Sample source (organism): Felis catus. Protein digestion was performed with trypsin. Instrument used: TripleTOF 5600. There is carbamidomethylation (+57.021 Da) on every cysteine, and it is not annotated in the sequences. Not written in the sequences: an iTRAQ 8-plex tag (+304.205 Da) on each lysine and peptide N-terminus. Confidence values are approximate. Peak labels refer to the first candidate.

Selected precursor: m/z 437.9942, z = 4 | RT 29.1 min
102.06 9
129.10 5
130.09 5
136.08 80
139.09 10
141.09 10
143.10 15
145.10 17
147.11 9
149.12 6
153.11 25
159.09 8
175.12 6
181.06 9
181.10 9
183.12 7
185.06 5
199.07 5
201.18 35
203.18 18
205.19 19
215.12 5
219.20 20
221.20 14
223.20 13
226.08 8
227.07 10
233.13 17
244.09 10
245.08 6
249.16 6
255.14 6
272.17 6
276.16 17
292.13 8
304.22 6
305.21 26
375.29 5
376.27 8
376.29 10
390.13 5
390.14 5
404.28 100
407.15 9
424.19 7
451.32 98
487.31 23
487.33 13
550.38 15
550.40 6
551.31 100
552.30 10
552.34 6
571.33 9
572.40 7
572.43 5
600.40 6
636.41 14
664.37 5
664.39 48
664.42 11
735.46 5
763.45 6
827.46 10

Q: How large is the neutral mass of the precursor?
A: Taking the proton mass 1.00728 off the m/z and then multiplying by 4 gives 1747.948 Da.

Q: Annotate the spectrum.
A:
451.32: y1 +K
550.38: y2 +V
404.28: b1 +V
551.31: b2 +M[Oxidation]
664.39: b3 +I
827.46: b4 +Y
600.40: b3-64
376.29: a1
636.41: a3
244.09: int QD
292.13: int YQ
407.15: int YQD
102.06: Imm-E
136.08: Imm-Y
305.21: intact tag

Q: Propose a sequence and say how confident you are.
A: VM[Oxidation]IYQDEVK (confidence 0.99)

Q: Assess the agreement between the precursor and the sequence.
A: With a calculated m/z of 437.9983, the error comes to -9.3 ppm.

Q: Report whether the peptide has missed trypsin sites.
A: Missed cleavages: none.